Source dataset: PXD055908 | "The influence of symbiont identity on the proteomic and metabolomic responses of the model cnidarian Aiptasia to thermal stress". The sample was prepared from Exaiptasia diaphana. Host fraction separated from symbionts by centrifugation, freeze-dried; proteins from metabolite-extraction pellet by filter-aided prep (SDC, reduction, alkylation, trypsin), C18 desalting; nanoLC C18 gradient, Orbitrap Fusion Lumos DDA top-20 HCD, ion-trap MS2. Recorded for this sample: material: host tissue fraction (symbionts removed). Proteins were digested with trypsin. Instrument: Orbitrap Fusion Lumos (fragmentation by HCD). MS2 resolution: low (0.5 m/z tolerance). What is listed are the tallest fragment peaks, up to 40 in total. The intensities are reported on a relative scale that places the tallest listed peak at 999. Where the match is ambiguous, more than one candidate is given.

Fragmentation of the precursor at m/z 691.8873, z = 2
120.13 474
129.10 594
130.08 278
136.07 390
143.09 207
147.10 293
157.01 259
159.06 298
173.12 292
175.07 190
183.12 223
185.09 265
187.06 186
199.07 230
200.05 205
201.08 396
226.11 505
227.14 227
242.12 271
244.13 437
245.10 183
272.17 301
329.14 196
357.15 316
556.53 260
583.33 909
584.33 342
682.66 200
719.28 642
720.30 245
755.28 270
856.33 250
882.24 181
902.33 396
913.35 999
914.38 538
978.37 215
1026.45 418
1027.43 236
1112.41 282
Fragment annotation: 157.01 y1-H2O, 175.07 y1, 226.11 b3-H2O, 244.13 b3, 272.17 y2, 329.14 a4, 357.15 b4, 583.33 y5, 584.33 y5+i, 682.66 precursor-H2O^2, 755.28 y7, 856.33 y8, 913.35 y9, 914.38 y9+i, 1026.45 y10, 1027.43 y10+i
Match: GSVLLGTGDPLTPR (firm)
Intensity explained: 47%
Cleavages seen: 8 of 13
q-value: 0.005